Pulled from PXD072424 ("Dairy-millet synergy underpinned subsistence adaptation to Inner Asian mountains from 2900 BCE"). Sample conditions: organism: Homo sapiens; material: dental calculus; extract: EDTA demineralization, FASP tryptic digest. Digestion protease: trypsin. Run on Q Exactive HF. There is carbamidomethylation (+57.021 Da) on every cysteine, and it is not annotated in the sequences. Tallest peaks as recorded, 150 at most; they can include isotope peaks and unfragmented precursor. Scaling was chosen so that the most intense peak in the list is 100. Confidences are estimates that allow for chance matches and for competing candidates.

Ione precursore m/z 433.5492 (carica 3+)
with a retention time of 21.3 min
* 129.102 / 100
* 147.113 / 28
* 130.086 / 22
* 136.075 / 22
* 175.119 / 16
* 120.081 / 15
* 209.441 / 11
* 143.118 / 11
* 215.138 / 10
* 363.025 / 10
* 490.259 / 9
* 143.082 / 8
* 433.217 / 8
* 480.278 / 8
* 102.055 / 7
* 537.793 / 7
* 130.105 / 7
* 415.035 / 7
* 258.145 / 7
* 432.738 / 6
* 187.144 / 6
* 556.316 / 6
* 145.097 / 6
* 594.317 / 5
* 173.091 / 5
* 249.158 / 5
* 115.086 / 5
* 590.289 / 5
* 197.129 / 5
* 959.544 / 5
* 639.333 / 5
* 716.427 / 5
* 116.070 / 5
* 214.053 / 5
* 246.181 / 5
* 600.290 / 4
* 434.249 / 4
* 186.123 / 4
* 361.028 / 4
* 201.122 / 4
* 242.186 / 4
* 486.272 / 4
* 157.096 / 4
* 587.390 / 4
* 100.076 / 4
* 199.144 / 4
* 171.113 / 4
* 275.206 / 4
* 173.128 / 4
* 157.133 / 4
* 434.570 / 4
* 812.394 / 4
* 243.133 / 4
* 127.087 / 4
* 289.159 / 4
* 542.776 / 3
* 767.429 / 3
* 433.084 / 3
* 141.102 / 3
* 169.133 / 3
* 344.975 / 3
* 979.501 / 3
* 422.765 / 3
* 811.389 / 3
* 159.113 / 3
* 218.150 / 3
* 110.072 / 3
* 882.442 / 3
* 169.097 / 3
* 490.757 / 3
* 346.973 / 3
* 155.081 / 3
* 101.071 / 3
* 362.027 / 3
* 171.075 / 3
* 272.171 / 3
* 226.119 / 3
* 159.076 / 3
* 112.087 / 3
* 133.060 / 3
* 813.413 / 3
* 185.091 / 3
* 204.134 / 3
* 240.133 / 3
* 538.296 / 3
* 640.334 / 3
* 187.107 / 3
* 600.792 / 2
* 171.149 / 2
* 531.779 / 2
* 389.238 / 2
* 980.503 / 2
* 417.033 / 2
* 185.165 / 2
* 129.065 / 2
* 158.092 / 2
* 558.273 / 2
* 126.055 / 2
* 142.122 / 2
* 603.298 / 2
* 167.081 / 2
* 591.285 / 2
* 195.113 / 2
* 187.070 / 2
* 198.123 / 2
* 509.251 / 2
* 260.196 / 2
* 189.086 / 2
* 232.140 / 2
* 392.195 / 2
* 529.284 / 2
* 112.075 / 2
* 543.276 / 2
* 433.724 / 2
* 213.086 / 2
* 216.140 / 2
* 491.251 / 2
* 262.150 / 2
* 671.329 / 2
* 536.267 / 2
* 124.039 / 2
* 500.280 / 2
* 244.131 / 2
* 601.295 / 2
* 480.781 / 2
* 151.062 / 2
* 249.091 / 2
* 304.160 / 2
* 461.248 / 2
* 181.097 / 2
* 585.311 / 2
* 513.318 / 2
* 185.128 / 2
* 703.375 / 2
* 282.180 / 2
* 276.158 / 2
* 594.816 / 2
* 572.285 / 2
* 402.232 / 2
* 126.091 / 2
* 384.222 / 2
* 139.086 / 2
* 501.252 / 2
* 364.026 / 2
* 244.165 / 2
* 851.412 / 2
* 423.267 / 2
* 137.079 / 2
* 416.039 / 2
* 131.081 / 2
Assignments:
mz,ion
147.113,y1 +K
276.158,y2 +E
389.238,y3 +L
639.333,y5 +SY
767.429,y6 +K
384.222,y6 2+
979.501,y8 +PD
490.259,y8 2+
173.091,b2 +AT
129.102,y1-H2O
130.086,y1-NH3
258.145,y2-H2O
155.081,b2-H2O
145.097,a2
102.055,immonium E
136.075,immonium Y
130.105,y1-H2O 13C
137.079,immonium Y 13C
490.757,y8 2+ 13C
640.334,y5 13C
980.503,y8 13C
Candidates, best first: {"ATM(ox)PDKSYLEK": 0.99}
Chemical formula: C56H91N13O20S
Calculated monoisotopic mass: 1297.6224 Da
Explained intensity: 35%
Backbone bonds with an ion: 7 of 10
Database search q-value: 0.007
Measured neutral mass: 1297.626 Da
Order taken from the database: A1-T2, P4-D5, S7-Y8